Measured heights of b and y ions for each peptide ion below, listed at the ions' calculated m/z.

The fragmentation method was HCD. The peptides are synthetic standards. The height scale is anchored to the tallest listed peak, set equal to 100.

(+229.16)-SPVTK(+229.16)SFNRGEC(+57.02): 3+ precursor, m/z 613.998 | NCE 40
179.048 52 y1
308.091 3 y2
317.202 100 b1
365.113 5 y3
486.318 27 b5^2+
513.323 20 b3
521.214 6 y4
529.834 29 b6^2+
603.368 15 b7^2+
613.811 9 y8^2+
635.257 7 y5
660.390 27 b8^2+
664.335 15 y9^2+
713.869 6 y10^2+
762.396 87 y11^2+
782.325 9 y6
869.357 18 y7
1327.663 3 y9

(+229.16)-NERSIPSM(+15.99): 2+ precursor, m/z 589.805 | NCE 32
166.053 27 y1
253.085 19 y2
344.213 9 b1
350.138 100 y3
358.698 30 b4^2+
415.240 52 b5^2+
463.222 7 y4
463.766 25 b6^2+
473.256 22 b2
507.283 55 b7^2+
629.357 8 b3
706.355 8 y6
716.389 15 b4
829.473 41 b5
835.398 2 y7

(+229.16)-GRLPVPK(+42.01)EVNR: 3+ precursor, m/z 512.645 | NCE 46
175.119 63 y1
222.150 73 b2^2+
287.192 9 b1
289.162 8 y2
327.218 15 b4^2+
376.753 15 b5^2+
388.230 29 y3
392.719 16 y6^2+
425.279 15 b6^2+
443.293 15 b2
510.332 30 b7^2+
517.273 28 y4
574.853 28 b8^2+
624.387 4 b9^2+
681.409 6 b10^2+
687.378 32 y5
752.498 7 b5
784.431 100 y6
849.551 6 b6
883.500 7 y7
980.552 25 y8
1093.636 5 y9

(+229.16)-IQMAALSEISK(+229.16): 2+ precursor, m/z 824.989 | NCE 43
343.254 84 b1
376.276 36 y1
463.308 50 y2
471.313 100 b2
576.392 22 y3
602.353 48 b3
673.390 57 b4
705.434 8 y4
744.428 44 b5
792.466 19 y5
857.512 16 b6
905.551 8 y6
944.544 10 b7
976.588 6 y7
1047.625 5 y8
1073.586 6 b8
1178.665 3 y9
1186.670 1 b9
1306.724 1 y10

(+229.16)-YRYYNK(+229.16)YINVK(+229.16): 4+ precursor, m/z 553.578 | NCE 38
275.171 19 b2^2+
376.276 96 y1
449.592 12 b6^3+
475.344 38 y2
503.947 23 b7^3+
541.641 23 b8^3+
579.656 35 b9^3+
589.387 100 y3
611.900 12 y6^2+
612.678 4 b10^3+
668.921 12 y7^2+
702.471 27 y4
750.453 8 y8^2+
755.416 15 b7^2+
811.958 8 b8^2+
865.534 12 y5
868.980 23 b9^2+

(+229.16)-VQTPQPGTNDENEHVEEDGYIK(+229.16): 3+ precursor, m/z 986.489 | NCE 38
329.239 39 b1
376.276 79 y1
457.297 55 b2
489.360 33 y2
558.345 72 b3
652.423 11 y3
655.398 2 b4
659.846 10 y9^2+
709.445 69 y4
781.388 1 y11^2+
783.456 100 b5
824.472 23 y5
888.921 13 b14^2+
937.530 7 b7
938.455 4 b15^2+
953.514 20 y6
1002.977 3 b16^2+
1038.578 5 b8
1067.498 2 b17^2+
1082.557 44 y7
1088.006 8 y17^2+
1125.011 2 b18^2+
1152.621 4 b9
1181.625 22 y8
1267.648 6 b10
1318.684 7 y9
1396.691 2 b11
1510.734 2 b12
1639.776 6 b13

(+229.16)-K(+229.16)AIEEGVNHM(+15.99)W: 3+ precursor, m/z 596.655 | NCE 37
205.097 2 y1
294.218 2 b1^2+
329.736 3 b2^2+
352.133 5 y2
386.278 4 b3^2+
450.800 7 b4^2+
489.191 2 y3
515.321 10 b5^2+
543.832 37 b6^2+
587.428 2 b1
593.366 39 b7^2+
650.387 100 b8^2+
658.465 2 b2
718.917 4 b9^2+
771.549 2 b3
900.592 2 b4
1029.635 2 b5
1086.656 4 b6
1185.724 2 b7
1299.767 5 b8

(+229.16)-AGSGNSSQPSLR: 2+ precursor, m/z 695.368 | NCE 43
175.119 100 y1
288.203 11 y2
301.207 46 b1
358.229 16 b2
445.261 19 b3
472.288 36 y4
502.282 22 b4
600.346 6 y5
616.325 41 b5
687.378 16 y6
703.357 27 b6
774.410 10 y7
790.389 28 b7
888.453 8 y8
918.448 40 b8
945.475 5 y9
1032.507 6 y10
1089.528 16 y11

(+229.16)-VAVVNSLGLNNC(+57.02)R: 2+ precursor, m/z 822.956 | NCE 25
175.119 14 y1
329.239 85 b1
335.150 7 y2
400.276 60 b2
499.344 70 b3
563.235 12 y4
598.413 52 b4
712.456 24 b5
733.341 24 y6
799.488 22 b6
846.425 15 y7
912.572 33 b7
933.457 26 y8
969.593 15 b8
1047.500 64 y9
1082.677 18 b9
1146.568 68 y10
1196.720 11 b10
1245.637 41 y11
1310.763 5 b11
1316.674 100 y12
1470.794 11 b12

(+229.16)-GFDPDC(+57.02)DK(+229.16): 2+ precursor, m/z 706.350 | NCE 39
287.192 10 b1
376.276 45 y1
434.260 8 b2
491.303 5 y2
549.287 100 b3
651.333 23 y3
761.367 12 b5
766.360 4 y4
863.413 66 y5
978.440 3 y6
1036.424 10 b7

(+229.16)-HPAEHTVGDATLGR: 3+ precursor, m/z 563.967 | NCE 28
175.119 14 y1
367.229 14 b1
401.214 78 b5^2+
451.738 92 b6^2+
501.272 26 b7^2+
513.770 30 y10^2+
517.309 25 y5
529.783 14 b8^2+
587.296 22 b9^2+
662.336 17 y13^2+
664.362 50 b4
689.358 100 y7
788.426 64 y8
889.474 51 y9

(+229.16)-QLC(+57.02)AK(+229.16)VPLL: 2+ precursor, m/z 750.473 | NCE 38
245.186 4 y2
342.239 13 y3
358.229 39 b1
441.307 2 y4
471.313 15 b2
530.323 92 b5^2+
579.857 100 b6^2+
628.383 7 b7^2+
631.344 12 b3
684.926 21 b8^2+
798.565 4 y5
869.602 4 y6
1029.633 6 y7
1059.639 9 b5
1142.717 5 y8
1158.707 5 b6